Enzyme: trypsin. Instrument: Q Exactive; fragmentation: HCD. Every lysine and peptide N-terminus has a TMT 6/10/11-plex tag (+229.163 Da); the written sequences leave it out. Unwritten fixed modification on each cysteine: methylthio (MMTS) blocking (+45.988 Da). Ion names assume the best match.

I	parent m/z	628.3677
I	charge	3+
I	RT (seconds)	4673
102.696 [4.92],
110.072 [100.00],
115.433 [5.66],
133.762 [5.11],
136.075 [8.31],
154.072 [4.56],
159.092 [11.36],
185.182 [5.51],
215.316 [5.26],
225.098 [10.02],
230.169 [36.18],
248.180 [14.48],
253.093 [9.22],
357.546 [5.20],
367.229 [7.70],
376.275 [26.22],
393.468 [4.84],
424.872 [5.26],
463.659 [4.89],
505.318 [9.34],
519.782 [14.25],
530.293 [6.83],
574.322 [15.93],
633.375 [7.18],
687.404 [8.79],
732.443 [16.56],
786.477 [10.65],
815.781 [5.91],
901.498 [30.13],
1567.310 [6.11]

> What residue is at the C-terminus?
That is lysine (K).

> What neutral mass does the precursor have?
Take the m/z, subtract 1.00728, multiply what remains by 3, and you get 1882.081 Da.

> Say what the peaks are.
376.275 y1 +K
505.318 y2 +E
633.375 y3 +Q
732.443 y4 +V
574.322 b3 +MVN
687.404 b4 +L
786.477 b5 +V
901.498 b6 +D
519.782 b7++ +H
225.098 DH-CO internal
253.093 DH internal
110.072 imm(H)
230.169 tag ion

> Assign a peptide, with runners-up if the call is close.
MVNLVDHLVQEK (confident, 99%)

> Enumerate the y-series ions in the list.
y1, y2, y3 and y4.

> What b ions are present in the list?
b3, b4, b5, b6 and b7.

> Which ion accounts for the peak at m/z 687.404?
What appears at m/z 687.404 is b4, namely the first 4 residues (MVNL), charge 1+.

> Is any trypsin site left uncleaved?
No.